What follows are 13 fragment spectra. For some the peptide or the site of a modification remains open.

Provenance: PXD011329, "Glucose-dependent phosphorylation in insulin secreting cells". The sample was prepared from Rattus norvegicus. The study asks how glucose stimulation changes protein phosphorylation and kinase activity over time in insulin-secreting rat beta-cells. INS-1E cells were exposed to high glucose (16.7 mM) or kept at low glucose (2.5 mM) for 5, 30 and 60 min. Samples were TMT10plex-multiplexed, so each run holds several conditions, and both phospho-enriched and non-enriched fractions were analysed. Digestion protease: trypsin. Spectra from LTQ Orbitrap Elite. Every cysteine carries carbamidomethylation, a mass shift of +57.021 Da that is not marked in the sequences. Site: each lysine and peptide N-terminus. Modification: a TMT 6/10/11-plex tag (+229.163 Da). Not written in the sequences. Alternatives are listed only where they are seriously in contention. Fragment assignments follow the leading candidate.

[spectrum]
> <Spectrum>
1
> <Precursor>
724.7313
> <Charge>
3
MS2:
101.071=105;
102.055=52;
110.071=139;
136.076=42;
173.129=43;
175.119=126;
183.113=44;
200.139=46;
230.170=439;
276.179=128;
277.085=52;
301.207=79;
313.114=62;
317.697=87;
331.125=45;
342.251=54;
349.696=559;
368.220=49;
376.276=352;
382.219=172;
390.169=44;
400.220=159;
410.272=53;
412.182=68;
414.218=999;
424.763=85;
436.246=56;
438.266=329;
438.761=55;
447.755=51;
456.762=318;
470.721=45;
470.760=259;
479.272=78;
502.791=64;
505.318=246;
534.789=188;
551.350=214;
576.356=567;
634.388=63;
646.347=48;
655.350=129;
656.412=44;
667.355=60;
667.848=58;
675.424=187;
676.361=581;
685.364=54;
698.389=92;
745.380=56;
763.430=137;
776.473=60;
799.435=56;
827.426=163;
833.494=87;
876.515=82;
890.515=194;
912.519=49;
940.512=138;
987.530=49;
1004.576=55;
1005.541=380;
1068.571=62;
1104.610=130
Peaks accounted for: no assignments
Shortlist: unassigned

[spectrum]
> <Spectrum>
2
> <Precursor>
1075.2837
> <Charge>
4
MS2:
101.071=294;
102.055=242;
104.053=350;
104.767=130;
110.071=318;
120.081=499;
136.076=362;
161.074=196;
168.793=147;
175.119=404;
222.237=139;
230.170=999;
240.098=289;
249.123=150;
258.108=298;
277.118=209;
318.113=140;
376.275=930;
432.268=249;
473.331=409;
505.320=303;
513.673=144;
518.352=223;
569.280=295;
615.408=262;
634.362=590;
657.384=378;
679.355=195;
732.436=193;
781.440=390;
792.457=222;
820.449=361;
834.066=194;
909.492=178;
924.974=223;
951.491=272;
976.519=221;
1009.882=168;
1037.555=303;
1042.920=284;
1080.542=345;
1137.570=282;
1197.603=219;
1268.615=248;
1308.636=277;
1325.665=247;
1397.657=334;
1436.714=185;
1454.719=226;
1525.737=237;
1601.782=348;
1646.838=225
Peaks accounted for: no assignments
Shortlist: no peptide assigned

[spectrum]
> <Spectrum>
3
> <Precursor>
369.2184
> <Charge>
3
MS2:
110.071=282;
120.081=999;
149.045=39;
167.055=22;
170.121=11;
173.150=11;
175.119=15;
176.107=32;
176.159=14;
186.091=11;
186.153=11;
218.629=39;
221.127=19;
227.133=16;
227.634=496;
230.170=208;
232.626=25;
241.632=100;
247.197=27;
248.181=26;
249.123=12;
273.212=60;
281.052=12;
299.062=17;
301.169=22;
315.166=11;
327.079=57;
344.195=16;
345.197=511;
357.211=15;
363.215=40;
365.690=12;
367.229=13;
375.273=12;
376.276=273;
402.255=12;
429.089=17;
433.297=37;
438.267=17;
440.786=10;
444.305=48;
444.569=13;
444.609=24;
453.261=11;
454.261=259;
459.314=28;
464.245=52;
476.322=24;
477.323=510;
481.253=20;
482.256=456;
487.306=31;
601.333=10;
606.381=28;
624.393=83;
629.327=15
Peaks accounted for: no assignments
Shortlist: not identified

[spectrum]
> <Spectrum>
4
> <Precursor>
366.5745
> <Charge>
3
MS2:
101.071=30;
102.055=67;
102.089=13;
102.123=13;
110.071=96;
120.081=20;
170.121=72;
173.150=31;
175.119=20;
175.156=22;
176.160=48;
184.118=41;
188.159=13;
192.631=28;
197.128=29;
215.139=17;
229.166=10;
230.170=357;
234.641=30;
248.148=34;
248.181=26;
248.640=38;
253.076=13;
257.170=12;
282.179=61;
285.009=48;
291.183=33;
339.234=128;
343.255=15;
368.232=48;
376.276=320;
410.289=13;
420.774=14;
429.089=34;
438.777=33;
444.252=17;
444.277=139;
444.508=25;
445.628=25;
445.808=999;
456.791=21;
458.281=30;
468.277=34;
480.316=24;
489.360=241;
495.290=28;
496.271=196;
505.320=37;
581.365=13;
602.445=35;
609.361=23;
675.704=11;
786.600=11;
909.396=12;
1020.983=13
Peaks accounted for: no assignments
Shortlist: unassigned

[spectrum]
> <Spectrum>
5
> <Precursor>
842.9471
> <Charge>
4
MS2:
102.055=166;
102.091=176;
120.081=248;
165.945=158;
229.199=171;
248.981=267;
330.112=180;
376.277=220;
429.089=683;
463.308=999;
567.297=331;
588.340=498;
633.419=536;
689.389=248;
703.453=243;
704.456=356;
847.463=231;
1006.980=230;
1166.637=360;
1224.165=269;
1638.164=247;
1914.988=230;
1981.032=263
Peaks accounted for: no assignments
Shortlist: no confident match

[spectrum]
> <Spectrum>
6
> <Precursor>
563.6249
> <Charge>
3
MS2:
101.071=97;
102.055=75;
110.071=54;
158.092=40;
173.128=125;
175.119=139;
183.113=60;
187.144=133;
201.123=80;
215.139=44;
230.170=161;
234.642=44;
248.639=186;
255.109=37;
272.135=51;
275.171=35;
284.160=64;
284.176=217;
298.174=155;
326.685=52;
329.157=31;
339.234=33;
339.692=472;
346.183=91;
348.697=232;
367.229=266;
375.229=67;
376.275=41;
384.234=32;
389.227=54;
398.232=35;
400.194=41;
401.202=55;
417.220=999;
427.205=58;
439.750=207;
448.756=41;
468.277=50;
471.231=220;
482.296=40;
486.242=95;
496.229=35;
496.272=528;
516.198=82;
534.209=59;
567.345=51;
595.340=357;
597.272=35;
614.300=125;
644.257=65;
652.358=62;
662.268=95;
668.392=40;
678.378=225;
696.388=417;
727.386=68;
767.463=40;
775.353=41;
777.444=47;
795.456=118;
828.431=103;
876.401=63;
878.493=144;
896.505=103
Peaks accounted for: no assignments
Shortlist: unknown

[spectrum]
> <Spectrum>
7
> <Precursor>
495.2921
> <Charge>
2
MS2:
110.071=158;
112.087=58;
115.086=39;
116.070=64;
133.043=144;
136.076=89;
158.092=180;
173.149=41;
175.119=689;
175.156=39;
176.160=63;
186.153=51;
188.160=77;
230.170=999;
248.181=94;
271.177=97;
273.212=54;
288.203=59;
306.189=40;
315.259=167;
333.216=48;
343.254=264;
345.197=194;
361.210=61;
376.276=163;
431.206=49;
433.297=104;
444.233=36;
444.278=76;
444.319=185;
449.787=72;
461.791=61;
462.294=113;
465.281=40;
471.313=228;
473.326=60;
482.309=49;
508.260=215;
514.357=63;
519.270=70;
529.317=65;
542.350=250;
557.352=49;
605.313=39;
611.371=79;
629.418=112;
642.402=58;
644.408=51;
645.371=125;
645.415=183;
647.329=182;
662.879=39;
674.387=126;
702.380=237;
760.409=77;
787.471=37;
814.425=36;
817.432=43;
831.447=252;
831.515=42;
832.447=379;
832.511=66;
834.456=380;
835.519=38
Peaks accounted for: 230.17 [tag ion] | 175.12 [y1] | 542.35 [b4] | 702.38 [b5] | 471.31 [b3] | 158.09 [y1-NH3] | 133.04 [imm. C(cam)] | 674.39 [a5] | 271.18 [y2-NH3] | 519.27 [y4] | 514.36 [a4] | 288.20 [y2] | 112.09 [imm. R-NH3] | 273.21 [a1] | 431.21 [y3-NH3]
Shortlist:
#1 AAVACLR | 65%

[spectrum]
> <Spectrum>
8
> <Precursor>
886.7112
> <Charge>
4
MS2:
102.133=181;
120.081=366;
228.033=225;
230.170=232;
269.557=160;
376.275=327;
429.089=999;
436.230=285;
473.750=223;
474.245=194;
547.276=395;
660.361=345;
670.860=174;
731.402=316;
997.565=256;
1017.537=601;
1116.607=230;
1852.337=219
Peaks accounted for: no assignments
Shortlist: no confident match

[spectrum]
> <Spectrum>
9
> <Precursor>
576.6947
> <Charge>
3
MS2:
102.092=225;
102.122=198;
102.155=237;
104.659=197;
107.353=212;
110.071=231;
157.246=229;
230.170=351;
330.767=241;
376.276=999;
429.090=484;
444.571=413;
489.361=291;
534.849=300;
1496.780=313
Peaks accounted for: no assignments
Shortlist: unknown

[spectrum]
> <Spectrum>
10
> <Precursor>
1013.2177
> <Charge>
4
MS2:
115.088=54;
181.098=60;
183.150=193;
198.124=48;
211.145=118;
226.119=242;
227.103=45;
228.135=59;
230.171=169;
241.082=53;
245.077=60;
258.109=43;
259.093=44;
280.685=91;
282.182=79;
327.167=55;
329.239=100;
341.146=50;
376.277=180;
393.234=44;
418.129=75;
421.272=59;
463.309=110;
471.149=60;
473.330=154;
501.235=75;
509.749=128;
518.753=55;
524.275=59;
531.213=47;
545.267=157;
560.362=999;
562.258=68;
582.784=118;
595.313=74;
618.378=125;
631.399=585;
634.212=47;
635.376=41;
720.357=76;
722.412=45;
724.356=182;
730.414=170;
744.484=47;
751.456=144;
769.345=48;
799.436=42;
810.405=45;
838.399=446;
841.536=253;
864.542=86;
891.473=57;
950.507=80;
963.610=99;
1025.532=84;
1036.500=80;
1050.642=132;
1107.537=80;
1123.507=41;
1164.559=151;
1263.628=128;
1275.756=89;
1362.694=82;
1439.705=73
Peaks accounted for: 560.36 [y3] | 631.40 [y4] | 838.40 [b5] | 841.54 [y6] | 183.15 [internal PI-CO] | 724.36 [b4] | 376.28 [y1] | 230.17 [tag ion] | 1164.56 [b9] | 1263.63 [b10] | 211.15 [internal PI] | 463.31 [y2] | 280.69 [y3++] | 1362.69 [b11] | 1036.50 [b7] | 1107.54 [b8] | 282.18 [internal PIA] | 595.31 [b3] | 245.08 [internal ED] | 524.28 [b2] | 421.27 [y6++] | 228.14 [internal VQ] | 327.17 [internal PTAG] | 241.08 [internal EE-H2O] | 341.15 [internal ENP] | 744.48 [y5] | 810.41 [a5] | 393.23 [b1] | 259.09 [internal EE] | 258.11 [internal QE]
Shortlist:
#1 YMAENPTAGVVQEEEEDNLEYDS(+79.97)DGNPIAPSK | 65%
#2 YMAENPTAGVVQEEEEDNLEY(+79.97)DSDGNPIAPSK | 30%
Protein match: ATP-dependent RNA helicase DDX42 (Ddx42, A0A8I5ZLP6)

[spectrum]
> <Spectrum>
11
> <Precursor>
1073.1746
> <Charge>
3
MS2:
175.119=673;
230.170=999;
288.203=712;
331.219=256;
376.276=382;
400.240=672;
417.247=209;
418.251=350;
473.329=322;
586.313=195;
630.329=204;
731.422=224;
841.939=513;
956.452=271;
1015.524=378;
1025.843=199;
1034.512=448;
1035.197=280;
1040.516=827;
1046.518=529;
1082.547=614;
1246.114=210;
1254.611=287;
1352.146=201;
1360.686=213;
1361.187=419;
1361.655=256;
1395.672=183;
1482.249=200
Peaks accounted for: 230.17 [tag ion] | 1040.52 [precursor-H3PO4+++] | 288.20 [y2] | 175.12 [y1] | 400.24 [b2-H2O] | 1082.55 [y18++] | 841.94 [y13++] | 1015.52 [y8] | 418.25 [b2] | 956.45 [b7-H3PO4] | 331.22 [b1] | 417.25 [y3] | 630.33 [b4] | 1352.15 [b22-H3PO4++] | 586.31 [y9++]
Shortlist:
#1 TSPDS(+79.97)EQPPASEPVWERPWSVEEIR | 80%
#2 TS(+79.97)PDSEQPPASEPVWERPWSVEEIR | 5%

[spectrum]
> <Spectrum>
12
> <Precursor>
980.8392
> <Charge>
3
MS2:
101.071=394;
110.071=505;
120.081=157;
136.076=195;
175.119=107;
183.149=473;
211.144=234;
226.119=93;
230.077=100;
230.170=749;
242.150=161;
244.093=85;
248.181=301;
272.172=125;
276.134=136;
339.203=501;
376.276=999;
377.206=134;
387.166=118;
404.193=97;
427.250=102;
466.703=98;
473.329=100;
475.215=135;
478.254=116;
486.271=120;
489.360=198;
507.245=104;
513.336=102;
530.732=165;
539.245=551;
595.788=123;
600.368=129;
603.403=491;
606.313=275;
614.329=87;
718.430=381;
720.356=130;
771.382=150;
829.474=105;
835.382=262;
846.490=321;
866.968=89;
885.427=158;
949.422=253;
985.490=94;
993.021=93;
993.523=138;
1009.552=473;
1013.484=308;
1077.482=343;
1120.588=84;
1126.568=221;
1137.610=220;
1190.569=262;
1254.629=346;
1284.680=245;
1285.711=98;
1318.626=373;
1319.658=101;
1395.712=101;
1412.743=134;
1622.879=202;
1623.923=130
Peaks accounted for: 376.28 [y1] | 230.17 [tag ion] | 339.20 [internal LQP] | 603.40 [y3] | 1009.55 [y6] | 183.15 [internal PI-CO] | 101.07 [imm. Q] | 718.43 [y4] | 1318.63 [b9] | 1254.63 [b9-CH4SO] | 1077.48 [b7] | 846.49 [y5] | 1013.48 [b7-CH4SO] | 606.31 [b3] | 1190.57 [b8] | 835.38 [b5] | 949.42 [b6] | 1284.68 [y8] | 211.14 [internal PI] | 1126.57 [b8-CH4SO] | 1137.61 [y7] | 1622.88 [y11] | 489.36 [y2] | 136.08 [imm. Y] | 242.15 [internal QL] | 885.43 [b6-CH4SO] | 120.08 [imm. F] | 771.38 [b5-CH4SO] | 276.13 [internal QF] | 377.21 [b1] | 1412.74 [y9] | 720.36 [b4] | 486.27 [internal PIQF] | 478.25 [b2] | 1395.71 [y9-NH3] | 230.08 [internal ND] | 404.19 [internal QFQ] | 226.12 [internal QP] | 866.97 [y12-H2O++] | 614.33 [internal PIQFQ] | 244.09 [internal QD] | 1120.59 [y7-NH3]
Shortlist:
#1 M(+15.99)TQNDNQLQPIQFQYQDNIK | 99%
Modifications: oxidation on M1
Precursor error: +3.6 ppm
Intensity explained: 75%
Protein match: Kinesin family member 4A (Kif4a, E9PSJ3)

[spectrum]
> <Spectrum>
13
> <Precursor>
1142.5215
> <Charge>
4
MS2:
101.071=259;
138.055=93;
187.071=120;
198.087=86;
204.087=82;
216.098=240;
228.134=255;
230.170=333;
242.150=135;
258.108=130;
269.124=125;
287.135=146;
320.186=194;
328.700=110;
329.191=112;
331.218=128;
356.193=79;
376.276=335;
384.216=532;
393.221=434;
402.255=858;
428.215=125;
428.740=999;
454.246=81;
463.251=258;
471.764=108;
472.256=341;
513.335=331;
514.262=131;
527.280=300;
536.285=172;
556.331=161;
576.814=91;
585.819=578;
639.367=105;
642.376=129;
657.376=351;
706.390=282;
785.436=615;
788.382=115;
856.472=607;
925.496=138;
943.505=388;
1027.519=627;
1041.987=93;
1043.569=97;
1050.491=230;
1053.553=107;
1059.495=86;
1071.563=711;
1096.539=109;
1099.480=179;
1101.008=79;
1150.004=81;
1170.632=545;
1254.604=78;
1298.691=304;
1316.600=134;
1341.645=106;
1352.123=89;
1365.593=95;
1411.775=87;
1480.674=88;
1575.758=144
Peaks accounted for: 402.26 [b2] | 1071.56 [b9] | 1027.52 [y6] | 785.44 [b6] | 856.47 [b7] | 1170.63 [b10] | 943.51 [b8] | 657.38 [b5] | 376.28 [y1] | 230.17 [tag ion] | 513.34 [y2] | 1298.69 [b11] | 101.07 [imm. Q] | 228.13 [internal QV] | 216.10 [internal SQ] | 1099.48 [y18-H3PO4++] | 556.33 [b4] | 287.14 [internal GTQ] | 1575.76 [y12-H3PO4] | 925.50 [b8-H2O] | 242.15 [internal QL] | 514.26 [y6++] | 258.11 [internal QE] | 642.38 [y3] | 331.22 [b1] | 269.12 [internal GTQ-H2O] | 428.22 [internal QLGE] | 187.07 [internal GE] | 788.38 [y12-H3PO4++] | 1096.54 [y7-H3PO4] | 1053.55 [b9-H2O] | 1341.65 [y10-H3PO4] | 639.37 [b5-H2O] | 1043.57 [a9] | 1365.59 [y24-H3PO4++] | 1411.78 [b12] | 198.09 [internal SQ-H2O] | 1150.00 [y19-H3PO4++] | 356.19 [internal QVQ] | 1254.60 [y9-H3PO4]
Shortlist:
#1 TAPGTQASQVQLGEAAGSASETPAGTES(+79.97)PHSSAS(+79.97)PCQEHK | 65%
#2 TAPGTQASQVQLGEAAGSASET(+79.97)PAGTESPHSSAS(+79.97)PCQEHK | 15%
#3 TAPGTQASQVQLGEAAGSASETPAGT(+79.97)ESPHSSAS(+79.97)PCQEHK | 10%